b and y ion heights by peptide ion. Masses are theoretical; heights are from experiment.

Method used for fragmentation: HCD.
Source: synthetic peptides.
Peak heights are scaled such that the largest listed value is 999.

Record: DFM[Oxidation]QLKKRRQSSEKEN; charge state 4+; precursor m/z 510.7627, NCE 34
133.061[543] y1
262.103[32] y2
263.103[189] b2
378.527[8] y9+++
390.198[22] y3
410.138[47] b3
454.239[14] b7++
463.923[95] y11+++
489.236[27] y8++
501.618[161] y12+++
507.937[11] b12+++
532.289[16] b8++
544.304[546] y13+++
550.951[64] b13+++
593.316[999] y14+++
593.649[890] b14+++
610.340[35] b9++
631.334[57] y10++
636.663[134] b15+++
642.339[72] y15+++
695.381[37] y11++
751.924[21] y12++
825.923[20] b13++

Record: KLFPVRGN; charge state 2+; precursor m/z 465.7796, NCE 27
133.061[56] y1
190.082[6] y2
242.186[171] b2
271.656[44] y5++
345.190[109] y6++
346.183[15] y3
371.242[101] b6++
389.255[213] b3
399.753[11] b7++
445.252[170] y4
542.305[806] y5
689.373[999] y6
802.457[488] y7

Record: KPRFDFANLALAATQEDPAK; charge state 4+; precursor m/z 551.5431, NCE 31
147.113[180] y1
218.150[35] y2
226.155[28] b2
315.203[503] y3
322.679[25] b5++
344.169[27] y6++
387.545[32] b10+++
394.693[112] y7++
430.230[100] y4
431.732[59] b7++
488.754[355] b8++
506.281[32] b14+++
545.296[573] b9++
559.272[219] y5
580.814[999] b10++
614.333[43] y12++
637.356[508] b11++
672.875[276] b12++
687.331[206] y6
708.393[99] b13++
788.378[263] y7
859.416[205] y8
862.457[49] b7
930.453[144] y9
976.500[51] b8
1043.537[46] y10
1160.621[31] b10

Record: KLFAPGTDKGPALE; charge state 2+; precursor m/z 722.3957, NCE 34
148.060[178] y1
242.186[265] b2
261.145[128] y2
389.255[250] b3
429.234[152] y4
460.292[687] b4
486.256[112] y5
492.753[242] y10++
508.282[19] b10++
528.272[29] y11++
556.809[27] b11++
592.327[42] b12++
614.351[266] y6
648.869[70] b13++
715.414[24] b7
729.378[86] y7
830.425[94] y8
830.441[94] b8
887.447[120] y9
958.536[44] b9
984.500[999] y10
1015.557[43] b10
1055.537[236] y11
1202.605[166] y12
1315.689[44] y13

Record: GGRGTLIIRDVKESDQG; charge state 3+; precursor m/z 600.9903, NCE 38
115.050[31] b2
204.098[65] y2
271.151[58] b3
429.220[58] b5
462.791[90] b9++
520.304[999] b10++
542.305[230] b6
569.838[421] b11++
633.886[339] b12++
655.389[164] b7
698.407[153] b13++
741.923[96] b14++
768.473[50] b8
799.436[319] b15++

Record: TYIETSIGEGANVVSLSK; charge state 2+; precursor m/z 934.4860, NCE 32
147.113[52] y1
234.145[239] y2
265.118[999] b2
347.229[90] y3
378.202[249] b3
434.261[557] y4
507.245[179] b4
533.329[310] y5
608.293[39] b5
630.843[3] y13++
632.398[79] y6
695.325[33] b6
746.441[114] y7
808.409[11] b7
817.478[65] y8
865.430[5] b8
874.499[315] y9
994.473[5] b9
1003.542[139] y10
1060.563[846] y11
1173.647[222] y12
1236.574[3] b12
1260.679[234] y13
1335.643[8] b13
1361.727[232] y14
1490.770[155] y15
1603.854[46] y16

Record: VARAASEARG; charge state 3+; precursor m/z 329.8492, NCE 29
232.140[28] y2
303.178[219] y3
409.217[85] y8++
432.220[82] y4
444.736[999] y9++
469.288[33] b5
519.252[135] y5
590.289[44] y6
661.326[58] y7